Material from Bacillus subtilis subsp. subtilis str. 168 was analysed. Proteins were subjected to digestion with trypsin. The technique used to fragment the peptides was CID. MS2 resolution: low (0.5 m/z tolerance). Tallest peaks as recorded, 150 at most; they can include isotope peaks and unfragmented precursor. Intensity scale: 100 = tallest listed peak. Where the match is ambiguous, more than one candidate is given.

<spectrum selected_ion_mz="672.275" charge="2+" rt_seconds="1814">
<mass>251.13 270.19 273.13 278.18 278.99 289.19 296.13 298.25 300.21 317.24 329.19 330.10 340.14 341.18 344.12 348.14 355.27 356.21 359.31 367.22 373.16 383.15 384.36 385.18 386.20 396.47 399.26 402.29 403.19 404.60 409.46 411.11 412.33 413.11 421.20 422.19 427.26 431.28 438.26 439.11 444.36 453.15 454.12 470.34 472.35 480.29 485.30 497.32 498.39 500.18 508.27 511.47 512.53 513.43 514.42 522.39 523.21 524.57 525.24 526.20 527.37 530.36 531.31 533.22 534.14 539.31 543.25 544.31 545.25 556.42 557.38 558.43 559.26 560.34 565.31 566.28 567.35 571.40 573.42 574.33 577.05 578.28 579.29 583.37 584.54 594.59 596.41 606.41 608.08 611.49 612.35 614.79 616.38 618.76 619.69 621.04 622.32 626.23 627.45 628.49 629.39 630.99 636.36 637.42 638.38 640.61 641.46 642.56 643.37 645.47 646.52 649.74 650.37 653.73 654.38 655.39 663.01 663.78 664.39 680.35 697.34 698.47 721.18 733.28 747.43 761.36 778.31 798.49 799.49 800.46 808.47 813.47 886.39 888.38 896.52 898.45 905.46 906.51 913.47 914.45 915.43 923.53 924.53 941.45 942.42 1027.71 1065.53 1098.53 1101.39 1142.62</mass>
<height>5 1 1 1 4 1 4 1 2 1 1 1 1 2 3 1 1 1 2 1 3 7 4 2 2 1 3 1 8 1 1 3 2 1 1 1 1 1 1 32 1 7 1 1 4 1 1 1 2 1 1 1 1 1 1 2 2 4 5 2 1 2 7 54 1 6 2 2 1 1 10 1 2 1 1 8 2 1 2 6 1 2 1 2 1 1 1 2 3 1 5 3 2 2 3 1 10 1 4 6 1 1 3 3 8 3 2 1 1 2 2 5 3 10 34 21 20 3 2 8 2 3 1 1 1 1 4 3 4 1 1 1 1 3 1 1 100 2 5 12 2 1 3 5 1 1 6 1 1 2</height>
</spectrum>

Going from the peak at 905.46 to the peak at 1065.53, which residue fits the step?
Gap: 160.07 | Match: cysteine (C) with carbamidomethylation | Residue mass: 160.03

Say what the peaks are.
mz,ion
251.13,a2
403.19,y3
411.11,a3
439.11,b3
533.22,y8 2+
566.28,y4
567.35,y4 isotope
614.79,y9 2+
663.01,precursor-H2O 2+
680.35,y5
778.31,b6
888.38,y7-NH3
905.46,y7
906.51,y7 isotope
941.45,b7
942.42,b7 isotope
1065.53,y8

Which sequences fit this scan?
1. DYC[+57.0215]PQNYNNR (99%)